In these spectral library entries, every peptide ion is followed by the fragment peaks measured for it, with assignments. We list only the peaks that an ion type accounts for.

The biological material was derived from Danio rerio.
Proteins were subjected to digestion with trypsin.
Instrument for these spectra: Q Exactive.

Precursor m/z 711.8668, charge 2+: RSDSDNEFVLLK
m/z=102.055; ab=188; id=immonium E
m/z=120.081; ab=928; id=immonium F
m/z=129.102; ab=990; id=y1-H2O
m/z=130.086; ab=562; id=y1-NH3
m/z=147.112; ab=999; id=y1
m/z=260.196; ab=512; id=y2
m/z=359.166; ab=138; id=b3
m/z=373.277; ab=277; id=y3
m/z=402.658; ab=167; id=b7++
m/z=476.191; ab=177; id=b8++
m/z=561.225; ab=208; id=b5
m/z=703.353; ab=125; id=precursor-NH3++
m/z=804.306; ab=710; id=b7
m/z=951.374; ab=627; id=b8
m/z=1022.448; ab=251; id=a9
m/z=1050.444; ab=926; id=b9
m/z=1135.537; ab=291; id=a10
m/z=1163.532; ab=689; id=b10
m/z=1276.599; ab=281; id=b11
Assignment confidence: confident

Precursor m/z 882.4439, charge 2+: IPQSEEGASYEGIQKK
m/z=129.102; ab=366; id=y1-H2O
m/z=130.086; ab=124; id=y1-NH3
m/z=136.076; ab=189; id=immonium Y
m/z=147.113; ab=225; id=y1
m/z=183.149; ab=111; id=a2
m/z=313.151; ab=157; id=int PQS
m/z=573.375; ab=182; id=y5
m/z=702.418; ab=96; id=y6
m/z=741.354; ab=91; id=b7
m/z=768.865; ab=143; id=y14-NH3++
m/z=825.903; ab=999; id=y15++
m/z=952.513; ab=122; id=y8
m/z=1080.572; ab=303; id=y10
m/z=1209.619; ab=154; id=y11
m/z=1407.668; ab=110; id=y13-H2O
m/z=1425.690; ab=325; id=y13
m/z=1536.703; ab=111; id=y14-NH3
m/z=1553.745; ab=163; id=y14
Assignment confidence: confident

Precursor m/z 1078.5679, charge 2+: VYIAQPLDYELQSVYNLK
m/z=157.133; ab=93; id=int IA-CO
m/z=185.128; ab=158; id=int IA
m/z=200.102; ab=143; id=int AQ
m/z=200.139; ab=63; id=int NL-CO
m/z=228.133; ab=82; id=int NL
m/z=229.117; ab=64; id=int LD
m/z=235.143; ab=430; id=a2
m/z=249.159; ab=69; id=int YI-CO
m/z=263.138; ab=999; id=b2
m/z=277.153; ab=122; id=int YI
m/z=313.185; ab=167; id=int IAQ
m/z=326.169; ab=150; id=int PLD
m/z=348.192; ab=65; id=int YIA
m/z=374.240; ab=77; id=y3
m/z=376.222; ab=339; id=b3
m/z=447.259; ab=164; id=b4
m/z=537.301; ab=223; id=y4
m/z=618.275; ab=120; id=int PLDYE
m/z=723.401; ab=163; id=y6
m/z=731.358; ab=114; id=int PLDYEL
m/z=846.436; ab=65; id=y14-H2O++
m/z=964.536; ab=116; id=y8
m/z=1093.579; ab=100; id=y9
m/z=1256.649; ab=148; id=y10
m/z=1371.681; ab=130; id=y11
m/z=1564.783; ab=82; id=y13-NH3
m/z=1581.811; ab=941; id=y13
m/z=1692.844; ab=104; id=y14-NH3
Assignment confidence: confident

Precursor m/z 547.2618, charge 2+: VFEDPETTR
m/z=84.045; ab=35; id=immonium E-H2O
m/z=88.040; ab=35; id=immonium D
m/z=102.055; ab=40; id=immonium E
m/z=120.081; ab=593; id=immonium F
m/z=158.092; ab=27; id=y1-NH3
m/z=175.119; ab=117; id=y1
m/z=199.107; ab=19; id=int PE-CO
m/z=219.149; ab=605; id=a2
m/z=227.101; ab=29; id=int PE
m/z=247.143; ab=181; id=b2
m/z=249.123; ab=75; id=int FE-CO
m/z=276.166; ab=38; id=y2
m/z=277.117; ab=59; id=int FE
m/z=302.157; ab=60; id=y5++
m/z=377.214; ab=54; id=y3
m/z=392.143; ab=67; id=int FED
m/z=586.279; ab=31; id=y5-NH3
m/z=603.308; ab=999; id=y5
m/z=718.336; ab=156; id=y6
m/z=829.366; ab=40; id=y7-H2O
m/z=847.375; ab=265; id=y7
m/z=994.445; ab=70; id=y8
Assignment confidence: confident

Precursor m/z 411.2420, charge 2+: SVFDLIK
m/z=60.045; ab=88; id=a1
m/z=72.081; ab=338; id=immonium V
m/z=84.081; ab=102; id=immonium K-NH3
m/z=86.097; ab=768; id=immonium L/I
m/z=88.040; ab=28; id=immonium D
m/z=120.081; ab=251; id=immonium F
m/z=129.102; ab=134; id=y1-H2O
m/z=130.086; ab=88; id=y1-NH3
m/z=147.112; ab=149; id=y1
m/z=159.112; ab=999; id=a2
m/z=187.107; ab=99; id=b2
m/z=201.123; ab=86; id=int DL-CO
m/z=229.118; ab=24; id=int DL
m/z=260.196; ab=98; id=y2
m/z=263.102; ab=115; id=int FD
m/z=373.281; ab=45; id=y3
m/z=376.186; ab=240; id=int FDL
m/z=488.306; ab=32; id=y4
m/z=635.376; ab=172; id=y5
Assignment confidence: confident

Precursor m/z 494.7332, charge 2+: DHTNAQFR
m/z=84.045; ab=89; id=immonium Q-NH3
m/z=101.071; ab=91; id=immonium Q
m/z=110.071; ab=515; id=immonium H
m/z=112.087; ab=55; id=immonium R-NH3
m/z=120.080; ab=146; id=immonium F
m/z=158.093; ab=74; id=y1-NH3
m/z=175.119; ab=306; id=y1
m/z=225.098; ab=239; id=a2
m/z=235.082; ab=122; id=b2-H2O
m/z=253.092; ab=999; id=b2
m/z=305.160; ab=59; id=y2-NH3
m/z=336.129; ab=72; id=b3-H2O
m/z=354.141; ab=63; id=b3
m/z=428.214; ab=184; id=y7-H2O++
m/z=437.217; ab=74; id=y7++
m/z=485.726; ab=182; id=precursor-H2O++
m/z=521.282; ab=109; id=y4
m/z=635.325; ab=351; id=y5
m/z=718.361; ab=104; id=y6-H2O
m/z=736.370; ab=579; id=y6
Assignment confidence: confident